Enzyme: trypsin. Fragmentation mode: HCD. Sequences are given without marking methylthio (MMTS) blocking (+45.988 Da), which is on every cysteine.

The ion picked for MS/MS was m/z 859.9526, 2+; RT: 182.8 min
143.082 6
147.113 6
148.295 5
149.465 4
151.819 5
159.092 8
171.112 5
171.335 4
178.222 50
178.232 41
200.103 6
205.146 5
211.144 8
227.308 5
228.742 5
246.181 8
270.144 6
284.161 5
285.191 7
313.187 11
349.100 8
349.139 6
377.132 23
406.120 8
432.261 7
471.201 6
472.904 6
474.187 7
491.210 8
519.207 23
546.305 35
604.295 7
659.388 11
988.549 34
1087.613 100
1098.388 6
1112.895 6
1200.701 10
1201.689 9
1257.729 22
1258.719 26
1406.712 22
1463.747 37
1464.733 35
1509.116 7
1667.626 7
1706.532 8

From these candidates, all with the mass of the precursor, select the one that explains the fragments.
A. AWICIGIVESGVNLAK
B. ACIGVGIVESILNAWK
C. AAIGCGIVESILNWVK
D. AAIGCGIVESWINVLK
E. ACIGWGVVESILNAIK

Candidate C, AAIGCGIVESILNWVK.

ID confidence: 0.99
Identified fragments:
147.113 → y1
246.181 → y2
432.261 → y3
546.305 → y4
659.388 → y5
988.549 → y8
1087.613 → y9
1200.701 → y10
1257.729 → y11
1406.712 → y12
1463.747 → y13
143.082 → b2
313.187 → b4
519.207 → b6
285.191 → a4
491.210 → a6
171.112 → IG internal
377.132 → IGCG internal
159.092 → immonium W